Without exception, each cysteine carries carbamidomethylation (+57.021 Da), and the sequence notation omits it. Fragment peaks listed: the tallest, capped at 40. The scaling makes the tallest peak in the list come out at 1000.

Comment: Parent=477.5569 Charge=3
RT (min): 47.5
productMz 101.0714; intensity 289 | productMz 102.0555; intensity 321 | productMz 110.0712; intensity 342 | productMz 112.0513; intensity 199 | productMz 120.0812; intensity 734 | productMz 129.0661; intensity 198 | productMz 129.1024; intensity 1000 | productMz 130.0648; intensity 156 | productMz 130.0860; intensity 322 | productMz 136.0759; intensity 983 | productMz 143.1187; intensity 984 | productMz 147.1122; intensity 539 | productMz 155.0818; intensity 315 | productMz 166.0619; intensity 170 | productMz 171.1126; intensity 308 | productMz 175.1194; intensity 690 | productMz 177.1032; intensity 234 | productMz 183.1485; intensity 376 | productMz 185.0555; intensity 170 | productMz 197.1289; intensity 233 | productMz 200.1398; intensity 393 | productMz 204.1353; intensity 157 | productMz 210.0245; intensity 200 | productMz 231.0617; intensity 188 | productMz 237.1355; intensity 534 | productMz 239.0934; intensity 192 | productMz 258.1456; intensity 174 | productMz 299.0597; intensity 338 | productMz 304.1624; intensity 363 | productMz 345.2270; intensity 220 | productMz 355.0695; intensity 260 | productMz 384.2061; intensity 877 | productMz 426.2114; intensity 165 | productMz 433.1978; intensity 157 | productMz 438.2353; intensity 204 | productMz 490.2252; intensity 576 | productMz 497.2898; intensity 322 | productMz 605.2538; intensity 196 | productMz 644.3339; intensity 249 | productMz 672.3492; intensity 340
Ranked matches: {"VHFLVDDDGEER": 0.98}
PTMs: none
Molecular formula: C61H91N17O23
Monoisotopic mass: 1429.6474 Da
Error: +1.0 ppm
Explained intensity: 34%
Backbone bonds with an ion: 7 of 11
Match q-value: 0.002
Source protein: Trypanothione synthetase, putative (30M24.395, Q586P2)
Position in protein: 392-403
Organism: Trypanosoma brucei
Order not shown by the fragments: V1-H2, V5-D7, G9-E10
Identified fragments: 175.1194 -> y1 +R; 304.1624 -> y2 +E; 490.2252 -> y4 +GE; 605.2538 -> y5 +D; 237.1355 -> b2 +VH; 384.2061 -> b3 +F; 497.2898 -> b4 +L; 102.0555 -> E immonium; 110.0712 -> H immonium; 120.0812 -> F immonium

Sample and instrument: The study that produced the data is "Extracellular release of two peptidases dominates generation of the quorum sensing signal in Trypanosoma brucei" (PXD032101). Species sampled: Trypanosoma brucei. Conditions of this sample: material: culture supernatant (released proteins); medium: Creek's Minimal Medium without serum; time: stumpy form; extract: acetone-precipitated protein, in-gel trypsin digest. The sample was digested using trypsin. MS/MS acquired on Q Exactive.